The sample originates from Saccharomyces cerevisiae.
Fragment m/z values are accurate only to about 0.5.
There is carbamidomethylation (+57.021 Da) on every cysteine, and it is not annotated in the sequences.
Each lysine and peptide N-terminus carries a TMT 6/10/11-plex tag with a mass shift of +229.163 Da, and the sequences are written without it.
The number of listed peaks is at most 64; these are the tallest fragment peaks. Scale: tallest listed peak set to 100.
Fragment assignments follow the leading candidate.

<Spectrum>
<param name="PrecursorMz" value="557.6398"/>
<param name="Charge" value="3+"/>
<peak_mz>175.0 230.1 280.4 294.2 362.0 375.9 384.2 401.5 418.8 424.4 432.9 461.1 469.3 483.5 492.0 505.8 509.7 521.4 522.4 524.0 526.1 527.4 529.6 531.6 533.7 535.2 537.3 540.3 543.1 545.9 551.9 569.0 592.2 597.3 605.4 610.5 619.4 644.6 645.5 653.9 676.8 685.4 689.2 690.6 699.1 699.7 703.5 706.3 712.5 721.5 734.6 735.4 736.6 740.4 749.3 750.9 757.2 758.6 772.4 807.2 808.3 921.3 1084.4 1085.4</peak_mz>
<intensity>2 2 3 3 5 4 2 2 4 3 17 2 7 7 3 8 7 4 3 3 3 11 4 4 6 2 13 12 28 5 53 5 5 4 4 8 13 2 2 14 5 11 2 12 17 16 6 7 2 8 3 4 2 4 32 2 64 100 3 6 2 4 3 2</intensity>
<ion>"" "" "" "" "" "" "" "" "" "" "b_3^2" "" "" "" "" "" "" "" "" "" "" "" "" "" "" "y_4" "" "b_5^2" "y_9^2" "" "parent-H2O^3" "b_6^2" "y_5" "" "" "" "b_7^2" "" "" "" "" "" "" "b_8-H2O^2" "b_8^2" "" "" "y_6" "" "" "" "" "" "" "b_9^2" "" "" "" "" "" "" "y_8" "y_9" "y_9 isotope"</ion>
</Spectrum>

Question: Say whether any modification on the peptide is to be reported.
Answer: No, there is none to report.

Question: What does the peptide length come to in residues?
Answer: 10 residues in total.

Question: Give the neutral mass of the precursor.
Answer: Mass (neutral) 1669.898 Da, computed as (m/z − 1.00728) × 3.

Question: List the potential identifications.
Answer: KYNTNGTCVR - 99%

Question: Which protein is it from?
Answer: Protein MAK11 (MAK11, P20484), residues 191 to 200.

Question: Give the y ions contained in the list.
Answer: y4, y5, y6, y8 and y9.